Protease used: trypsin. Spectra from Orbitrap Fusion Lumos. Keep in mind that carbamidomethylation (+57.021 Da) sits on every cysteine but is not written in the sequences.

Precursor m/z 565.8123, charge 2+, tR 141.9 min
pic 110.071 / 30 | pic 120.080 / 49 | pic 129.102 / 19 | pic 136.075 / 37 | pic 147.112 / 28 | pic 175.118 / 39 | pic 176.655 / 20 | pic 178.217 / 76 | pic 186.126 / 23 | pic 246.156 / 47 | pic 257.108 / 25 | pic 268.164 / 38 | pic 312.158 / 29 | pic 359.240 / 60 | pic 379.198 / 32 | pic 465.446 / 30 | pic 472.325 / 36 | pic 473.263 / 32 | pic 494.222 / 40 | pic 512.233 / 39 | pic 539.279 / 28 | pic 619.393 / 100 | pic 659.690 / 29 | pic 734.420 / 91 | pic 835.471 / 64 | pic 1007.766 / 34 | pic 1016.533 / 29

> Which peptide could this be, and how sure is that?
1. (-17.03)-QALTDFLLAR, probability 99%

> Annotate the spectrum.
F immonium 120.080 | y1 175.118 | y2 246.156 | a3 268.164 | y3 359.240 | b4-18 379.198 | y4 472.325 | b5-18 494.222 | b5 512.233 | y5 619.393 | y6 734.420 | y7 835.471

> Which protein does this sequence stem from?
Conserved oligomeric Golgi complex subunit 1 (COG1, Q8WTW3), residues 225 to 234.

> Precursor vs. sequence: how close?
The theoretical m/z is 565.8139, which gives an error of -2.8 ppm.